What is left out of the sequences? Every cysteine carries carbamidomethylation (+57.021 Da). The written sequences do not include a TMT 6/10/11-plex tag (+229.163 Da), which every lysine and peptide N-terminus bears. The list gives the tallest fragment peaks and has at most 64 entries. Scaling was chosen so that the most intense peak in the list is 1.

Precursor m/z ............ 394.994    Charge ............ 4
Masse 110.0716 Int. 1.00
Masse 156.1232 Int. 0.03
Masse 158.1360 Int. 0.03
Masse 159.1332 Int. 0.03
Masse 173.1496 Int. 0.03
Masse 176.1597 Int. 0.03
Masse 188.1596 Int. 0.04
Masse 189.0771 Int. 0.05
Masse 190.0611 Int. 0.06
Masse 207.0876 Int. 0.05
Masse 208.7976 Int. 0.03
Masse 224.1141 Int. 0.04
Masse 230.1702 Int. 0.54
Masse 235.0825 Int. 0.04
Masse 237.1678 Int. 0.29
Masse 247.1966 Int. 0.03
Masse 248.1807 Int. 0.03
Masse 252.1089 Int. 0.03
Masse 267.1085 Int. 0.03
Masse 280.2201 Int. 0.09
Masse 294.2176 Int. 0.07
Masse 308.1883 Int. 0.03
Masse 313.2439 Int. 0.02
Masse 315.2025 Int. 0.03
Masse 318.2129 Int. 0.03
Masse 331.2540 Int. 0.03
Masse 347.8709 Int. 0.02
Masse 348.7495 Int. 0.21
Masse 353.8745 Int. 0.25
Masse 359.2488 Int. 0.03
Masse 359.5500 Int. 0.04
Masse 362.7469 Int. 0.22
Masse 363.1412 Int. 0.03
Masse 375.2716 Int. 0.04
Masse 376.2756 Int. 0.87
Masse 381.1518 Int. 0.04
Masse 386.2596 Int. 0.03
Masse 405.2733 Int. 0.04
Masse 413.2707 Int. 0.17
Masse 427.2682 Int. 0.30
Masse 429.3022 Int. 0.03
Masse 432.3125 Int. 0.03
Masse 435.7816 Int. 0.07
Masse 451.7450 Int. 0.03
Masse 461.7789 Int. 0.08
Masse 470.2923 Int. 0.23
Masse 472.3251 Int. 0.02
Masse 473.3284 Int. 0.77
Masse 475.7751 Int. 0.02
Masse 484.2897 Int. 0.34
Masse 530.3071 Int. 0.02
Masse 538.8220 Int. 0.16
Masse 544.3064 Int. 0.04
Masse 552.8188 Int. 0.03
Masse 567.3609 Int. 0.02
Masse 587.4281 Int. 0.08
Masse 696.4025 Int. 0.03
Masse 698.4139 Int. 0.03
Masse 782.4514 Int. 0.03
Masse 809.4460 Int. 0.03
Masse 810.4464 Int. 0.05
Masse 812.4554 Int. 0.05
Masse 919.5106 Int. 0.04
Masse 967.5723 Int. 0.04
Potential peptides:
  KHENHPK, firm, 99%
Modifications: only the fixed ones
Explained intensity: 66%
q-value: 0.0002
Source protein: Nucleobindin-2 (NUCB2, P80303)
Position in protein: 213-219
Species: Homo sapiens
Peaks accounted for: 376.2756 is y1, 473.3284 is y2, 237.1678 is y2^2+, 587.4281 is b1, 294.2176 is b1^2+, 362.7469 is b2^2+, 427.2682 is b3^2+, 967.5723 is b4, 484.2897 is b4^2+, 552.8188 is b5^2+, 359.2488 is y1-17, 475.7751 is b4-17^2+, 544.3064 is b5-17^2+, 224.1141 is internal NH-28, 252.1089 is internal NH, 267.1085 is internal HE, 363.1412 is internal HEN-18, 381.1518 is internal HEN, 110.0716 is imm(H), 230.1702 is whole tag

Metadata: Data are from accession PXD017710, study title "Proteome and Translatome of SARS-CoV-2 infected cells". The origin of the sample is Homo sapiens. Sample details: run type: fraction series; material: cells; fraction: 5. Peptides were produced with trypsin as the protease. Run on Q Exactive HF, fragmented with HCD.